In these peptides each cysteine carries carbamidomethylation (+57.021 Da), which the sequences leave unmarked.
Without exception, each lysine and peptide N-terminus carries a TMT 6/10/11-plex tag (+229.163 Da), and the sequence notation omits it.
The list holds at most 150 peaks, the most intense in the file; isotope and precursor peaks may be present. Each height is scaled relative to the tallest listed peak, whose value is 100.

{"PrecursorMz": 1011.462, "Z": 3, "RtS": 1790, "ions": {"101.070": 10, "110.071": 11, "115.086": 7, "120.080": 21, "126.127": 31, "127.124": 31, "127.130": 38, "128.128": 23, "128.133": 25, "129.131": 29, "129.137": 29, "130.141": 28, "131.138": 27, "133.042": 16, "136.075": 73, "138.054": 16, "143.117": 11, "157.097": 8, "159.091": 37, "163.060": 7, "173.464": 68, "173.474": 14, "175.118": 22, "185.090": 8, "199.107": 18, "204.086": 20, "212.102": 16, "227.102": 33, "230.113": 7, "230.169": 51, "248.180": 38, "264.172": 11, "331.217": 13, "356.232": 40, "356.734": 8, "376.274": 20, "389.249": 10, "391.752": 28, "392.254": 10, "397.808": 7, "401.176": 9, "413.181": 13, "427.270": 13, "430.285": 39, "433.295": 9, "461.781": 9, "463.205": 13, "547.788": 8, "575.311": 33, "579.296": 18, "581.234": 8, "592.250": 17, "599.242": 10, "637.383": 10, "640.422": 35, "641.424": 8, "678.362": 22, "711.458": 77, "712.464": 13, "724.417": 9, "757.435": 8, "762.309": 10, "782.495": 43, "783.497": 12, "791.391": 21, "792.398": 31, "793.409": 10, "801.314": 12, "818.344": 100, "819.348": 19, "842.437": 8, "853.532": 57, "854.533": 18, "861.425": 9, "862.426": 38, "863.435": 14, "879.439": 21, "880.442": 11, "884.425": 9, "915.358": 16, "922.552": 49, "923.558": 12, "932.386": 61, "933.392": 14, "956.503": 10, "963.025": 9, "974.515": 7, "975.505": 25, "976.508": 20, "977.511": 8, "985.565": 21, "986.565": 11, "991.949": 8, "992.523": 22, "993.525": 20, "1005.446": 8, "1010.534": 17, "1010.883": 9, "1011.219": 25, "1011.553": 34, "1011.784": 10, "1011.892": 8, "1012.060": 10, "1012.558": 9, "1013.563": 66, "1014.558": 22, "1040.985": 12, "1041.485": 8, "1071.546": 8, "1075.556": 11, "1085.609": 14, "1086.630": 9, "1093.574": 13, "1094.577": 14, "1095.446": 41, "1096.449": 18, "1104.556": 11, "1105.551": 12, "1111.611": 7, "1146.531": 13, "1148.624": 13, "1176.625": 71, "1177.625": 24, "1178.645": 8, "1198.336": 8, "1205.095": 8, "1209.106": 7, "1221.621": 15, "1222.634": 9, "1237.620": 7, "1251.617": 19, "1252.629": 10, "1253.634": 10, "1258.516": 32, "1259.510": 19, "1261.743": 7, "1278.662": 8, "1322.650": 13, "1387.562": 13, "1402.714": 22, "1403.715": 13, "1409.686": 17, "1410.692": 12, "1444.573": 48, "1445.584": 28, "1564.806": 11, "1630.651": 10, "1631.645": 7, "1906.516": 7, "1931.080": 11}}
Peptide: TVPLAAACYPEWGEYYNPEECQR [99%]
Modified residues: only the fixed ones
Molecular formula: C132[13C]4H195N32[15N]O42S2
Intensity explained: 55%
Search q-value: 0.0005
Source protein: Isoamyl alcohol oxidase-like protein (CTHT_0064240, G0SEM1)
Position in protein: 98-120
Organism: Chaetomium thermophilum
Observed mass: 3031.364 Da
Order not shown by the fragments: P3-L4, P10-E11, P18-E19, C21-Q22
Peaks accounted for:
175.118  y1
463.205  y3
592.250  y4
818.344  y6
932.386  y7
1095.446  y8
1258.516  y9
1387.562  y10
1444.573  y11
1630.651  y12
331.217  b1
430.285  b2
640.422  b4
711.458  b5
782.495  b6
853.532  b7
1013.563  b8
1176.625  b9
1402.714  b11
801.314  y6-NH3
915.358  y7-NH3
985.565  a8
1148.624  a9
199.107  int PE-CO
212.102  int NP
227.102  int PE
413.181  int PEW
599.242  int PEWGE
762.309  int PEWGEY
101.070  immonium Q
133.042  immonium C(cam)
136.075  immonium Y
159.091  immonium W
230.169  tag ion
126.127  reporter ion
127.124  reporter ion
127.130  reporter ion
128.128  reporter ion
128.133  reporter ion
129.131  reporter ion
129.137  reporter ion
130.141  reporter ion
131.138  reporter ion
641.424  b4 isotope
712.464  b5 isotope
783.497  b6 isotope
819.348  y6 isotope
854.533  b7 isotope
933.392  y7 isotope
986.565  a8 isotope
1014.558  b8 isotope
1096.449  y8 isotope
1177.625  b9 isotope
1259.510  y9 isotope
1403.715  b11 isotope
1445.584  y11 isotope
1631.645  y12 isotope

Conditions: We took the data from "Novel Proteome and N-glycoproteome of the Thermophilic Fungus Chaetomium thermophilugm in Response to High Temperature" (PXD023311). Species sampled: Thermochaetoides thermophila. Sample details: strain: CGMCC 3.17990; material: mycelium; medium: CCM medium; time: 3 days growth; temperature: 30, 50 and 55 °C mixed in one TMT set; fraction: 12. Proteins were proteolysed with trypsin. The peptide ions were fragmented by HCD; the mass spectrometer was Q Exactive Plus.